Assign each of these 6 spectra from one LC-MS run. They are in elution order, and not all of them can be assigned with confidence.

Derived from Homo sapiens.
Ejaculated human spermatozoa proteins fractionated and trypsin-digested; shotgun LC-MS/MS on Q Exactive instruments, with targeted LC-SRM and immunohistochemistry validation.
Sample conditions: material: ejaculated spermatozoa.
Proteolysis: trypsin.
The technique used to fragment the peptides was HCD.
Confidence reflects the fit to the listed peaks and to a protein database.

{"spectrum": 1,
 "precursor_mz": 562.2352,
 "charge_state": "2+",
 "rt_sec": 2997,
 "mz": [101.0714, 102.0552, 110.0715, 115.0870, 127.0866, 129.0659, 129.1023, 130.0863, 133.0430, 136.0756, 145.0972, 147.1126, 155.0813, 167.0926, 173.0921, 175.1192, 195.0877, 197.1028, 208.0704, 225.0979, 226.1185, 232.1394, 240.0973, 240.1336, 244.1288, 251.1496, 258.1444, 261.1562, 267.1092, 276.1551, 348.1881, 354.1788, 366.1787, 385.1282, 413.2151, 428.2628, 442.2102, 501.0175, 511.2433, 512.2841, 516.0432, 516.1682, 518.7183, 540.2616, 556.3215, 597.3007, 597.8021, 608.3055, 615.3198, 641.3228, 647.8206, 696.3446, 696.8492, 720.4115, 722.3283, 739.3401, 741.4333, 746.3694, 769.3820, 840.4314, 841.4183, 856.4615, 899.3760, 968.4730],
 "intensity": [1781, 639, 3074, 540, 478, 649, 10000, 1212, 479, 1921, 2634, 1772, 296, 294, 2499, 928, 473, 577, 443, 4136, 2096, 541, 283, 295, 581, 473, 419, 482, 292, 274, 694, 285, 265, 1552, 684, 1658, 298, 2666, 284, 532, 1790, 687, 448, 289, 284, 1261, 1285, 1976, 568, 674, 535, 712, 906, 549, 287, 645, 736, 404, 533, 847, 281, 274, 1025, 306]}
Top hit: SHC(+57.02)MPYSNK
Assignment confidence: 0.99
Next best: nothing close
Monoisotopic mass: 1122.4586 Da
Protein's organism: Homo sapiens
Ion assignments: 110.0715 [imm. H] | 129.1023 [y1-H2O+] | 130.0863 [y1-NH3+] | 133.0430 [imm. C(cam)] | 136.0756 [imm. Y] | 147.1126 [y1+] | 197.1028 [a2+] | 225.0979 [b2+] | 244.1288 [y2-NH3+] | 261.1562 [y2+] | 348.1881 [y3+] | 385.1282 [b3+] | 511.2433 [y4+] | 516.1682 [b4+] | 518.7183 [y8++] | 608.3055 [y5+] | 722.3283 [y6-NH3+] | 739.3401 [y6+] | 899.3760 [y7+]

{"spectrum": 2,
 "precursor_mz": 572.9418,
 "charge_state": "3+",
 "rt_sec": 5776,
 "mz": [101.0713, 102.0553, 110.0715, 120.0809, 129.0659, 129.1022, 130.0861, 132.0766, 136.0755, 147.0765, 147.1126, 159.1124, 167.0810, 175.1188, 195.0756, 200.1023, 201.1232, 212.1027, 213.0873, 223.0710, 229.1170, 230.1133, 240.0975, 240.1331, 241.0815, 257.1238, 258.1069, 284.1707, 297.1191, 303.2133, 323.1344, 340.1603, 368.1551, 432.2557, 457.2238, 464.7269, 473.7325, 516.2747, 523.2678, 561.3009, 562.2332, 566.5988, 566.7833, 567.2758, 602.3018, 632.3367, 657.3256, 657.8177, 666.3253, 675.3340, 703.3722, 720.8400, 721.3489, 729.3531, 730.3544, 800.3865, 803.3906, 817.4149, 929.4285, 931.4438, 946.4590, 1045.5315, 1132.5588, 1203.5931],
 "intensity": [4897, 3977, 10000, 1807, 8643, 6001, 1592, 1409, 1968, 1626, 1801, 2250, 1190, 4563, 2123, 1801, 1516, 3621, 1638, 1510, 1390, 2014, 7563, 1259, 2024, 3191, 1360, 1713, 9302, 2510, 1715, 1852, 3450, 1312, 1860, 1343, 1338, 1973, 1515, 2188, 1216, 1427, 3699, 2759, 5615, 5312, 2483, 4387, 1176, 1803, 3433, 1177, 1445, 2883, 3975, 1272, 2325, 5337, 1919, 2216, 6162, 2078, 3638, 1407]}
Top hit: EQGAQASVENAAEEKR
Assignment confidence: 0.99
Next best: nothing close
Monoisotopic mass: 1715.8075 Da
Ion assignments: 101.0713 [imm. Q] | 102.0553 [a1+] | 129.0659 [GA internal] | 175.1188 [y1+] | 200.1023 [AQ internal] | 201.1232 [VE-CO internal] | 229.1170 [VE internal] | 230.1133 [a2+] | 240.0975 [b2-H2O+] | 241.0815 [b2-NH3+] | 257.1238 [QGA internal] | 258.1069 [b2+] | 297.1191 [b3-H2O+] | 303.2133 [y2+] | 368.1551 [b4-H2O+] | 432.2557 [y3+] | 464.7269 [y8-H2O++] | 473.7325 [y8++] | 523.2678 [y9++] | 561.3009 [y4+] | 566.7833 [y10++] | 602.3018 [y11++] | 632.3367 [y5+] | 657.3256 [y12-H2O++] | 657.8177 [y12-NH3++] | 666.3253 [y12++] | 703.3722 [y6+] | 721.3489 [y14-H2O++] | 730.3544 [y14++] | 800.3865 [y7-NH3+] | 817.4149 [y7+] | 929.4285 [y8-NH3+] | 946.4590 [y8+] | 1045.5315 [y9+] | 1132.5588 [y10+] | 1203.5931 [y11+]

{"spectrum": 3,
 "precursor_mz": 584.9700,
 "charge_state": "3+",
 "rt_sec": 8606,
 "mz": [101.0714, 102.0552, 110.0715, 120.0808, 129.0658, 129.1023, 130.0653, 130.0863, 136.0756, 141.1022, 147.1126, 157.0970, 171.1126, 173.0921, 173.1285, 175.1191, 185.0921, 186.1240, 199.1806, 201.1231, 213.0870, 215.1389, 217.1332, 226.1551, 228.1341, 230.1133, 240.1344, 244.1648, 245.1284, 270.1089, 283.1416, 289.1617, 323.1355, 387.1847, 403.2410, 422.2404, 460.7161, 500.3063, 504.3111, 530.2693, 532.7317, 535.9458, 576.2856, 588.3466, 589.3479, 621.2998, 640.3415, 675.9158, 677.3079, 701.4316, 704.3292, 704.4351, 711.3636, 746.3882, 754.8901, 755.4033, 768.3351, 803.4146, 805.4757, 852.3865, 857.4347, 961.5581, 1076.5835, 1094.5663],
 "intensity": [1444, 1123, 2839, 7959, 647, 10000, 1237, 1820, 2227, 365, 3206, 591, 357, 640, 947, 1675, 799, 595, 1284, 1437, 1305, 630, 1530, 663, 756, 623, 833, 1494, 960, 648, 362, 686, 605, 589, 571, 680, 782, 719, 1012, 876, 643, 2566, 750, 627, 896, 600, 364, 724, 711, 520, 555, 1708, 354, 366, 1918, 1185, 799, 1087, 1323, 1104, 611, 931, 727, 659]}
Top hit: FPSC(+57.02)GKN(+0.98)GVTSLTQKK
Assignment confidence: 0.99
Next best: nothing close
Monoisotopic mass: 1751.8876 Da
Protein's organism: Homo sapiens
Ion assignments: 101.0714 [imm. Q] | 120.0808 [imm. F] | 129.1023 [y1-H2O+] | 130.0863 [y1-NH3+] | 147.1126 [y1+] | 217.1332 [a2+] | 245.1284 [b2+] | 403.2410 [y7++] | 504.3111 [y4+] | 535.9458 [y15+++] | 677.3079 [b6+] | 704.4351 [y6+] | 711.3636 [y13++] | 746.3882 [y14-NH3++] | 754.8901 [y14++] | 803.4146 [y15++] | 805.4757 [y7+] | 961.5581 [y9+] | 1076.5835 [y10+]

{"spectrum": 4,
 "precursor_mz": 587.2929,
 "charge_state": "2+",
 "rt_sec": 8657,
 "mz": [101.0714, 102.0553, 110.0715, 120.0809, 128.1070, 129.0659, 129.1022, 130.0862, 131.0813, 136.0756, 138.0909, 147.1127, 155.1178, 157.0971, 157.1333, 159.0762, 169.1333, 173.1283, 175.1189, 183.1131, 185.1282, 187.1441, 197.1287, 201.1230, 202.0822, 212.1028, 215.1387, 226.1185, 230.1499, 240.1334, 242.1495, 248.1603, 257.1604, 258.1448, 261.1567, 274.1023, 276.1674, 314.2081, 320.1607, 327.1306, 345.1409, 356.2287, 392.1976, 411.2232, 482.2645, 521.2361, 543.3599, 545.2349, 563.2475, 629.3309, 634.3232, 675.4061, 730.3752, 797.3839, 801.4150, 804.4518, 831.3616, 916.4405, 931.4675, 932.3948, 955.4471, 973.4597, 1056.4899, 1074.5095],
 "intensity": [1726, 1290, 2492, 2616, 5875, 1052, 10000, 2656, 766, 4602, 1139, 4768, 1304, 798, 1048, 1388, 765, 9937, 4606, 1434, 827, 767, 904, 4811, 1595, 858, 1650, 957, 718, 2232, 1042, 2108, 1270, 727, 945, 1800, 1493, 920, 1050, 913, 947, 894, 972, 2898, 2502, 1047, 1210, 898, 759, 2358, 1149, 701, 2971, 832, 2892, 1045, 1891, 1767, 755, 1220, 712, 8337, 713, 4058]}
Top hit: VTGDATFAYTK
Assignment confidence: 0.99
Next best: nothing close
Monoisotopic mass: 1172.5714 Da
Protein's organism: Homo sapiens
Ion assignments: 120.0809 [imm. F] | 129.1022 [y1-H2O+] | 130.0862 [y1-NH3+] | 131.0813 [TG-CO internal] | 136.0756 [imm. Y] | 147.1127 [y1+] | 159.0762 [TG internal] | 173.1283 [a2+] | 183.1131 [b2-H2O+] | 201.1230 [b2+] | 230.1499 [a3+] | 240.1334 [b3-H2O+] | 248.1603 [y2+] | 258.1448 [b3+] | 274.1023 [TGD internal] | 320.1607 [ATF internal] | 345.1409 [TGDA internal] | 411.2232 [y3+] | 482.2645 [y4+] | 629.3309 [y5+] | 730.3752 [y6+] | 801.4150 [y7+] | 916.4405 [y8+] | 955.4471 [y9-H2O+] | 973.4597 [y9+] | 1056.4899 [y10-H2O+] | 1074.5095 [y10+]

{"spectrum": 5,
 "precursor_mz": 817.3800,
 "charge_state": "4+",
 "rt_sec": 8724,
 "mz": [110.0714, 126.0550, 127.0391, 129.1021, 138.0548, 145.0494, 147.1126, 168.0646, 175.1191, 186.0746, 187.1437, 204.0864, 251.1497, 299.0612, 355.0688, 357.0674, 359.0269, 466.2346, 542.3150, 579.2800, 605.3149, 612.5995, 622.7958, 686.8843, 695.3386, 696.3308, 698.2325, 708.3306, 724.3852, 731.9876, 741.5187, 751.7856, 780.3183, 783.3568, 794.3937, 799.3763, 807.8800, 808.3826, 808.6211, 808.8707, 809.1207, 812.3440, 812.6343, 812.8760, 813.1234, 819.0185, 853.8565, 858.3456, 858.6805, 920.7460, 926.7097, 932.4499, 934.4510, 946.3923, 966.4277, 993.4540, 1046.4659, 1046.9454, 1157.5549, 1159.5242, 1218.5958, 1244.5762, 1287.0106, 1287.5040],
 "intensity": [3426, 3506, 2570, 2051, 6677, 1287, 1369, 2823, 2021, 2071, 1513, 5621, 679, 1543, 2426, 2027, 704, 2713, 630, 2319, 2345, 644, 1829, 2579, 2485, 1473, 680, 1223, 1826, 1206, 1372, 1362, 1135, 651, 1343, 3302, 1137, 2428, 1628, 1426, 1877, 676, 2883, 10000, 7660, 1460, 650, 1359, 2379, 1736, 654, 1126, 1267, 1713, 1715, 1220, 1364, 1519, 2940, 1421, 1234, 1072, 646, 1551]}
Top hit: QQLHGQEQGHHGQEEQGLSPEHVEVYER selected as M+1
Assignment confidence: 0.80
Next best: nothing close
Ion assignments: 110.0714 [imm. H] | 175.1191 [y1+] | 466.2346 [y7++] | 579.2800 [y9++] | 622.7958 [y10++] | 695.3386 [y5+] | 708.3306 [y18+++] | 794.3937 [y6+] | 812.6343 [p-H2O++++] | 812.8760 [p-NH3++++] | 813.1234 [p-NH3++++ iso1] | 853.8565 [b15-NH3++] | 946.3923 [b17-NH3++] | 993.4540 [y17++] | 1046.4659 [y27+++] | 1157.5549 [y9+] | 1159.5242 [b21-NH3++] | 1244.5762 [y10+]

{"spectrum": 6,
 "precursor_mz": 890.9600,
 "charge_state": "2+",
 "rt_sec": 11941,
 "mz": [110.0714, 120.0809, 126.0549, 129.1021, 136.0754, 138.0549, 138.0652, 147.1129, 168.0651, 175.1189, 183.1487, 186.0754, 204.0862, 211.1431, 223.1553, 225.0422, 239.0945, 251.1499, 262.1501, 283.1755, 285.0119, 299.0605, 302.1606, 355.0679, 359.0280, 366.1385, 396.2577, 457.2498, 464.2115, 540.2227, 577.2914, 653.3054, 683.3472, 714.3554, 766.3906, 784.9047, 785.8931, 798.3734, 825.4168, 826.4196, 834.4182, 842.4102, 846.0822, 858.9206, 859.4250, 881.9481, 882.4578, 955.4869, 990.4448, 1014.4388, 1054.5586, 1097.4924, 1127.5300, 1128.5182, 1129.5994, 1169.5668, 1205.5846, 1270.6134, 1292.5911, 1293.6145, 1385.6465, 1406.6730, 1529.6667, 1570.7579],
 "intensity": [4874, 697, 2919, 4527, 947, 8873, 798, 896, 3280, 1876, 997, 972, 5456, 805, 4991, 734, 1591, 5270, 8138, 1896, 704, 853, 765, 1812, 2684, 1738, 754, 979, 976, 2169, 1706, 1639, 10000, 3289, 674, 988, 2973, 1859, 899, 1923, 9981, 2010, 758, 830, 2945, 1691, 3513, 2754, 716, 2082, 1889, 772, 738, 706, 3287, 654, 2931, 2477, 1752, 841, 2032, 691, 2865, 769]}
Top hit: IPGKDTDVLQHLSDSR
Assignment confidence: 0.99
Next best: nothing close
Monoisotopic mass: 1779.9115 Da
Protein's organism: Homo sapiens
Ion assignments: 110.0714 [imm. H] | 175.1189 [y1+] | 183.1487 [a2+] | 211.1431 [b2+] | 262.1501 [y2+] | 283.1755 [PGK internal] | 396.2577 [b4+] | 464.2115 [y4+] | 577.2914 [y5+] | 714.3554 [y6+] | 785.8931 [y14++] | 825.4168 [y15-H2O++] | 826.4196 [b8+] | 834.4182 [y15++] | 842.4102 [y7+] | 881.9481 [p-H2O++] | 882.4578 [p-NH3++] | 955.4869 [y8+] | 1054.5586 [y9+] | 1270.6134 [y11+] | 1385.6465 [y12+] | 1570.7579 [y14+]